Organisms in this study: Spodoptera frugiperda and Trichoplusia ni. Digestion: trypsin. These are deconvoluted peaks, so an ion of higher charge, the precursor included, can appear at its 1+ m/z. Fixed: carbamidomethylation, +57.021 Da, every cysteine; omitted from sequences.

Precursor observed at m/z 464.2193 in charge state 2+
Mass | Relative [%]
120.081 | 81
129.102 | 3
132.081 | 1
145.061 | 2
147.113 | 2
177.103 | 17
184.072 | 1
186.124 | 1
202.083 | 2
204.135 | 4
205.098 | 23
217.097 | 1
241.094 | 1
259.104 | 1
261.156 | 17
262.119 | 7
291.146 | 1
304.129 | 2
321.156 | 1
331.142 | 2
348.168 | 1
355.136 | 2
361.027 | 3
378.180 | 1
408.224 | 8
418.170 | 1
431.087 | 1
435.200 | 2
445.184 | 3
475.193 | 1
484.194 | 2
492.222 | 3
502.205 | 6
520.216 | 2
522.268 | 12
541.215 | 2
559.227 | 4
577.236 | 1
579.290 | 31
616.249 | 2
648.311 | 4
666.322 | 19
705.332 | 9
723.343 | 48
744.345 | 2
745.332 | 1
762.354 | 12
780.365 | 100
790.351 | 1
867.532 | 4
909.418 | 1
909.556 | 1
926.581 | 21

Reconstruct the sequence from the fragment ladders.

For the precursor at m/z 464.2193 in charge state 2+, the neutral mass is 926.424 Da.

y ladder, read from the C-terminal end, beginning with water plus a proton (19.018):
y1 147.113: +128.095 = K
y2 204.135: +57.022 = G
y3 261.156: +57.021 = G
y4 408.224: +147.068 = F
y(n) 522.268: +114.044 = possibly N, or G + G
y(n) 579.290: +57.022 = G
y(n) 666.322: +87.032 = S
y(n) 723.343: +57.021 = G
y(n) 780.365: +57.022 = G
Intact peptide (MH+) less the final y ion: 147.07 = F

b series, N-terminal end first, starting from the mass of a proton (1.007):
b2 205.098: +204.091 = a gap (could be F + G, in either order)
b3 262.119: +57.021 = G
b(n) 520.216: +258.097 = possibly E + E

The steps fix FGGSG[114.044]FGGK, where a mass stands for residues that they leave open.

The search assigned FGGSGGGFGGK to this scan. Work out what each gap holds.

- GG: calculated 114.043, observed 114.044
The peptide's calculated mass is 926.425 Da.

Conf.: confident, 99%
Peak assignments: {"y10": 780.365, "F immonium": 120.081, "y9": 723.343, "y7": 579.290, "b2": 205.098, "y8": 666.322, "y3": 261.156, "a2": 177.103, "y10-H2O": 762.354, "y6": 522.268, "y9-H2O": 705.332, "y4": 408.224, "b3": 262.119, "b7-H2O": 502.205, "y8-H2O": 648.311, "y2": 204.135, "a7": 492.222, "b6-H2O": 445.184, "y1-H2O": 129.102, "b4-H2O": 331.142, "b7": 520.216, "y1": 147.113, "int GS": 145.061, "int GGS": 202.083, "int GGSG": 259.104, "y2-H2O": 186.124, "int GGS-H2O": 184.072}